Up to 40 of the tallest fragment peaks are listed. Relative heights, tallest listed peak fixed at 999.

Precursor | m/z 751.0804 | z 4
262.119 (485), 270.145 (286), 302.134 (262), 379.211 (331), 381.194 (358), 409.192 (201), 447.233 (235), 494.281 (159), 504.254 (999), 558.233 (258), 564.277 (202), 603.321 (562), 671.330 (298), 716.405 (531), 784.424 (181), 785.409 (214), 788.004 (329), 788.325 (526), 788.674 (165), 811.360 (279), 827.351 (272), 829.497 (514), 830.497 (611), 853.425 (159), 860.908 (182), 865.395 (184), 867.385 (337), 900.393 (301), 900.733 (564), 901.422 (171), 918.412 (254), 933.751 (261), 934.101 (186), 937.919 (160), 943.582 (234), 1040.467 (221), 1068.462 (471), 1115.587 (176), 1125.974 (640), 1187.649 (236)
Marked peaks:
b3: 262.119
y3: 379.211
a4: 381.194
b4: 409.192
b5-H2O: 504.254
y13++: 811.360
y22+++: 827.351
y14++: 860.908
y15++: 918.412
y9: 1040.467
y19++: 1068.462
y20++: 1125.974
ID: GFGFLTQDGGGEDVFC[Carbamidomethyl]HHTAINM[Oxidation]DGFR (0.60); or GFGFITQDGGGEDVFC[Carbamidomethyl]HHTAINM[Oxidation]DGFR (0.30)
Observed mass: 3000.292 Da

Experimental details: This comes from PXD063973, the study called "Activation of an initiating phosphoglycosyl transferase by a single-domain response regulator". The sample comes from Myxococcus xanthus DK 1622. Sample conditions: strain: DK1622 background; material: cells. The protease used was trypsin. How were the spectra acquired? On Orbitrap Exploris 480, using HCD.